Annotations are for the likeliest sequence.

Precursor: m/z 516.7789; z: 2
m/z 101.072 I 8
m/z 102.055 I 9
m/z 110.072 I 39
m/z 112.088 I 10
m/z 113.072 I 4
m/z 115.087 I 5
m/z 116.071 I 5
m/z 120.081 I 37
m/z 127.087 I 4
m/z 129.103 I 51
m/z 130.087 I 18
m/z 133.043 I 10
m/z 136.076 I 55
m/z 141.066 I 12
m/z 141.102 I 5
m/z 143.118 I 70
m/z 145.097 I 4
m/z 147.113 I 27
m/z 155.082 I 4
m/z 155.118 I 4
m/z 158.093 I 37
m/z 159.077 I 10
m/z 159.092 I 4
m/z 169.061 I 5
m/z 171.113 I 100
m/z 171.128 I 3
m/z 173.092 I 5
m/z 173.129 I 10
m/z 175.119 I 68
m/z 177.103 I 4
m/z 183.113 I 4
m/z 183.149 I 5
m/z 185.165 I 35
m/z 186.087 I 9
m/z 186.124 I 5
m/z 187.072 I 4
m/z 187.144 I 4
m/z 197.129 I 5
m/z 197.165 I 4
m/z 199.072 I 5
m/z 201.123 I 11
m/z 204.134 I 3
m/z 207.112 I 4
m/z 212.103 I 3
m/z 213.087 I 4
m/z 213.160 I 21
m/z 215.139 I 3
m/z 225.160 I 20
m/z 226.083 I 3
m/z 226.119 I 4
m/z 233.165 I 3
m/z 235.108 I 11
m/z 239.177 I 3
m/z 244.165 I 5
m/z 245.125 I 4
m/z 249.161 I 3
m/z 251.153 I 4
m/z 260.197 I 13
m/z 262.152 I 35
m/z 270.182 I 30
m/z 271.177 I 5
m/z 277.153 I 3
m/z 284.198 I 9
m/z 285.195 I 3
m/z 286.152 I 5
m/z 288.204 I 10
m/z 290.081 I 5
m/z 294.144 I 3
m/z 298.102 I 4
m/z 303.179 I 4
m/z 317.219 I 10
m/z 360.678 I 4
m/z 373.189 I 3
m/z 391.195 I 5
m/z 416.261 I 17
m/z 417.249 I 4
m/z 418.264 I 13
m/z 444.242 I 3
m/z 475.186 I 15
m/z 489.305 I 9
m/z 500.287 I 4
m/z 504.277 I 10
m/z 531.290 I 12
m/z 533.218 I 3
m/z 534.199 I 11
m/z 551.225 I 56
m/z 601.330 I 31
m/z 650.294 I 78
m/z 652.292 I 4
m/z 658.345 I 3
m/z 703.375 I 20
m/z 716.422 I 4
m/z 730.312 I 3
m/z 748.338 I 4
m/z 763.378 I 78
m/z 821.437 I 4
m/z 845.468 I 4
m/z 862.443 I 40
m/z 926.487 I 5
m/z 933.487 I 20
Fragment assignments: y1 at 175.119, y2 at 262.152, y3 at 391.195, y4 at 551.225, y5 at 650.294, y6 at 763.378, y7 at 862.443, y8 at 933.487, b2 at 171.113, b3 at 270.182, y1-NH3 at 158.093, y2-NH3 at 245.125, y4-H2O at 533.218, y4-NH3 at 534.199, a2 at 143.118, internal VL-CO at 185.165, internal VL at 213.160, internal AVL at 284.198, internal C[+57.0215]E at 290.081, internal LVC[+57.0215] at 373.189, imm. E at 102.055, imm. R-NH3 at 112.088, imm. C(cam) at 133.043
Ranking: {"VAVLVC[+57.0215]ESR": "99%"}
Mods: carbamidomethylation on C6; Molecular formula: C43H77N13O14S; Calculated monoisotopic mass: 1031.5434 Da; Share of listed intensity explained: 52%; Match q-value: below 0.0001; Observed mass: 1031.543 Da

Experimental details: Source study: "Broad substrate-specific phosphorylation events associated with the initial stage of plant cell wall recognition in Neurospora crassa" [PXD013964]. organism=Neurospora crassa. Sample details: strain: FGSC 2489; genotype: wild type; medium: Vogel's salts, pre-grown on 2% sucrose; treatment: D-galacturonic acid + L-rhamnose; dose: 1 mM each; time: 2 minute. Enzyme used for proteolysis: trypsin. Recorded on Q Exactive.